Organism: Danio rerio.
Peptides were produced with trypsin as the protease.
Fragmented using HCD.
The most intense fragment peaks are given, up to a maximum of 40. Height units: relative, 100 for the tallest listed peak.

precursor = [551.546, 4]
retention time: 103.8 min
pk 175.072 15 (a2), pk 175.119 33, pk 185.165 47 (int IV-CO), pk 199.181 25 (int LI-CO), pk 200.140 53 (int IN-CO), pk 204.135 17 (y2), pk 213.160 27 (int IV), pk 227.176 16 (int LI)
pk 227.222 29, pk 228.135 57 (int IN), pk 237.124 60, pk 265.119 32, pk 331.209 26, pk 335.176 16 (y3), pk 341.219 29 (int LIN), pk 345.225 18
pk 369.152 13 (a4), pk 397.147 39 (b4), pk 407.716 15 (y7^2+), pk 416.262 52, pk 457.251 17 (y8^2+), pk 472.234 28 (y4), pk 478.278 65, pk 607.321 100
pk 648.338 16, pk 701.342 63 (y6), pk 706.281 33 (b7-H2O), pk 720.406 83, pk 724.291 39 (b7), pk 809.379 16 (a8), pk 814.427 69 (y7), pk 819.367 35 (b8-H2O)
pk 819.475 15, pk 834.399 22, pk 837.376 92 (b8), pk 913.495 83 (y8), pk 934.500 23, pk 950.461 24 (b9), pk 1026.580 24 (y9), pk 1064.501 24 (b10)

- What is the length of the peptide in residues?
  The peptide is 20 residues long.

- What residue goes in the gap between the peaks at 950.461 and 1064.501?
  The two peaks differ by 114.040; this matches asparagine (N), residue mass 114.043.

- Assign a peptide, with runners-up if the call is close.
  DSGHPETLINLIVLTQHMGK - 99%

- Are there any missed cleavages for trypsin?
  Zero.